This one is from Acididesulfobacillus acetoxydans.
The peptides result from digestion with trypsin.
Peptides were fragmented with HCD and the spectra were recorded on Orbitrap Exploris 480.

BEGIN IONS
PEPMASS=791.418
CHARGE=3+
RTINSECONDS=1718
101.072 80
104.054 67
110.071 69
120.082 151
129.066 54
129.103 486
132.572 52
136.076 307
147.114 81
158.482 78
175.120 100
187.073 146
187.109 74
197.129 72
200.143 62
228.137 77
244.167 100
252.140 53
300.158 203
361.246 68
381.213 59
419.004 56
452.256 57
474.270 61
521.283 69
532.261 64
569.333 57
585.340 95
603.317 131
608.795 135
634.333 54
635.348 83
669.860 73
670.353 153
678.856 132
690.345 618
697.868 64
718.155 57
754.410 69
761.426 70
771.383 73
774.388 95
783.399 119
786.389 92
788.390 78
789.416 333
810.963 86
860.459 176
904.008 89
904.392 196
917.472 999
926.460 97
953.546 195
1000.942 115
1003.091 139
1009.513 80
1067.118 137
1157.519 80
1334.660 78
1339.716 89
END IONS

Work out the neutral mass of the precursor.
2371.232 Da, i.e. (m/z − 1.00728) × 3.

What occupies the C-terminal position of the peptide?
R, that is, arginine.

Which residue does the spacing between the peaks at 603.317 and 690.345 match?
A residue mass of 87.032, that of serine (S), matches the observed gap of 87.028.

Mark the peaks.
175.120	y1 +R
474.270	y4 +EVA
603.317	y5 +E
690.345	y6 +S
789.416	y7 +V
860.459	y8 +A
917.472	y9 +G
774.388	y15^2
187.073	b2 +EG
300.158	b3 +L
569.333	b6 +LGV
521.283	b10^2
635.348	b12^2 +LD
678.856	b13^2 +S
452.256	b5-H2O
669.860	b13-H2O^2
670.353	b13-NH3^2
129.066	GA internal
187.109	SV internal
228.137	VGA internal
101.072	imm. Q

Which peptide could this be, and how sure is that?
1. EGLLGVKQESLDSVGAVSEEVAR | very high